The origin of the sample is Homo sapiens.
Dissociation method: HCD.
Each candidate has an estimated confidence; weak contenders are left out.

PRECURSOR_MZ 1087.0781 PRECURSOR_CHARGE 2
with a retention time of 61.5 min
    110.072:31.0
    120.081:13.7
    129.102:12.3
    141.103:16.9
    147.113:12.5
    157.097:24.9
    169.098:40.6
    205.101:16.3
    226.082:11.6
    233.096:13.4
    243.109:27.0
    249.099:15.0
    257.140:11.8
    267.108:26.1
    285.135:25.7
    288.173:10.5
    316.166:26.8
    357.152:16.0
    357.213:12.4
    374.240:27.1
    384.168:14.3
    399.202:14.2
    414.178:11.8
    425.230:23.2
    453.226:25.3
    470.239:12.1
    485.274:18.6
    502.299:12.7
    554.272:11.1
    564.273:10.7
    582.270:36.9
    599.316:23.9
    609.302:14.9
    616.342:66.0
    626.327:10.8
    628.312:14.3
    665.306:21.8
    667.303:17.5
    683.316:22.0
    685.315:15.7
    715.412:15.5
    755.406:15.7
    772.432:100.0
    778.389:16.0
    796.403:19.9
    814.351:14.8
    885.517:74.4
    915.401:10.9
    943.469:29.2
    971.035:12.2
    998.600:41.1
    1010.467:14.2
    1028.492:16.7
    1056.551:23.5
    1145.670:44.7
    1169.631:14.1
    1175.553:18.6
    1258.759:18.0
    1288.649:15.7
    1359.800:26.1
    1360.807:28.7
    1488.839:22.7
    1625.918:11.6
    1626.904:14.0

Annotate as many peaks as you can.
147.113: y(1)
374.240: y(3)
502.299: y(4)
616.342: y(5)
715.412: y(6)
772.432: y(7)
885.517: y(8)
998.600: y(9)
1145.670: y(10)
1258.759: y(11)
1359.800: y(12)
1488.839: y(13)
971.035: y(17)++
233.096: b(2)
685.315: b(6)
814.351: b(7)
915.401: b(8)
1028.492: b(9)
1175.553: b(10)
1288.649: b(11)
129.102: y(1)-H2O
357.213: y(3)-NH3
485.274: y(4)-NH3
599.316: y(5)-NH3
755.406: y(7)-NH3
667.303: b(6)-H2O
205.101: a(2)
141.103: int PA-CO
157.097: int GV
169.098: int PA
243.109: int NQ
249.099: int HE-H2O
257.140: int FH-CO
267.108: int HE
285.135: int FH
316.166: int PAF
357.152: int NQN
399.202: int GVNQ
414.178: int FHE
453.226: int PAFH
470.239: int NQNL
582.270: int PAFHE
683.316: int PAFHET
110.072: immonium H
120.081: immonium F
1360.807: y(12) M+1

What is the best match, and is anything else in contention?
TMPAFHETLFILGVNQNLK
Match confidence: confident, 99%

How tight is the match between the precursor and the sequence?
The expected m/z is 1087.0773, making the error +0.7 ppm.

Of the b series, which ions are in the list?
b2, b6, b7, b8, b9, b10 and b11.